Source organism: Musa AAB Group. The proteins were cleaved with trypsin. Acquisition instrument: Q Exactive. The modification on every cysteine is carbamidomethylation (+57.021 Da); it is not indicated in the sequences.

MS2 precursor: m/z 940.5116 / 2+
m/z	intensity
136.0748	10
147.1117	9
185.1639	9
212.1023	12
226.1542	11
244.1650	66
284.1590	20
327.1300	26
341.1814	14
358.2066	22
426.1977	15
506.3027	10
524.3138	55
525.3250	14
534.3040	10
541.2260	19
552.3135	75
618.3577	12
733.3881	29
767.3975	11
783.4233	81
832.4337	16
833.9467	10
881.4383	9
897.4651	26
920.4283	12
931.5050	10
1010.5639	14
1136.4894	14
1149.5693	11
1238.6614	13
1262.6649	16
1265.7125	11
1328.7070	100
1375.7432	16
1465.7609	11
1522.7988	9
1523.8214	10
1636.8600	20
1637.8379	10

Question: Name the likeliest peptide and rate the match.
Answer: LTSLHPEIEELLFNPK (0.99)

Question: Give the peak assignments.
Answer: y1 147.1117, int(NP) 212.1023, y2-H2O 226.1542, y2 244.1650, b3-H2O 284.1590, y3-NH3 341.1814, y3 358.2066, a5 524.3138, b5-H2O 534.3040, b5 552.3135, y5 618.3577, y12²⁺ 733.3881, precursor-H2O²⁺ 931.5050, b10 1149.5693, b11 1262.6649, y11 1328.7070, b12 1375.7432, y12 1465.7609, b13 1522.7988, b14 1636.8600

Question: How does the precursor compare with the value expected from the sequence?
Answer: We calculate m/z 940.5118, so the error is -0.2 ppm.